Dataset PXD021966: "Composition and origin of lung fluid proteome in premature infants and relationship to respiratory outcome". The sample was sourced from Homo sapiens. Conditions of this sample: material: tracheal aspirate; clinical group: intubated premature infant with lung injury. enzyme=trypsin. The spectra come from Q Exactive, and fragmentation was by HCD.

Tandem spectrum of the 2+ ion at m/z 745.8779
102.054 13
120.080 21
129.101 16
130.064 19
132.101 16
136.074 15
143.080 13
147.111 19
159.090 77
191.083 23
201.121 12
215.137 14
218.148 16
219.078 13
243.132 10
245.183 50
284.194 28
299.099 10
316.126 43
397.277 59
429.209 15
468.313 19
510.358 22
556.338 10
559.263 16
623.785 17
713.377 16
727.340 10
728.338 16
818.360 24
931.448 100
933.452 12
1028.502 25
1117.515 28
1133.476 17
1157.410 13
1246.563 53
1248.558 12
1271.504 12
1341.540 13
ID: SMGGKEDLIWELL, 99%
Modified residues: none; Theoretical neutral mass: 1489.7487 Da; Share of listed intensity explained: 55%; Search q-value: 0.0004; Organism: Homo sapiens; Order not fixed by the main ion series: S1-M2, G3-L8
Peaks accounted for:
102.054 13 imm E
120.080 21 none
129.101 16 none
130.064 19 none
132.101 16 y1+
136.074 15 none
143.080 13 none
147.111 19 none
159.090 77 imm W
191.083 23 a2+
201.121 12 none
215.137 14 EL-CO internal
218.148 16 none
219.078 13 b2+
243.132 10 EL internal
245.183 50 y2+
284.194 28 none
299.099 10 none
316.126 43 WE internal
397.277 59 none
429.209 15 IWE internal
468.313 19 none
510.358 22 none
556.338 10 none
559.263 16 b10++
623.785 17 b11++
713.377 16 none
727.340 10 none
728.338 16 none
818.360 24 b8+
931.448 100 b9+
933.452 12 none
1028.502 25 none
1117.515 28 b10+
1133.476 17 none
1157.410 13 none
1246.563 53 b11+
1248.558 12 none
1271.504 12 none
1341.540 13 none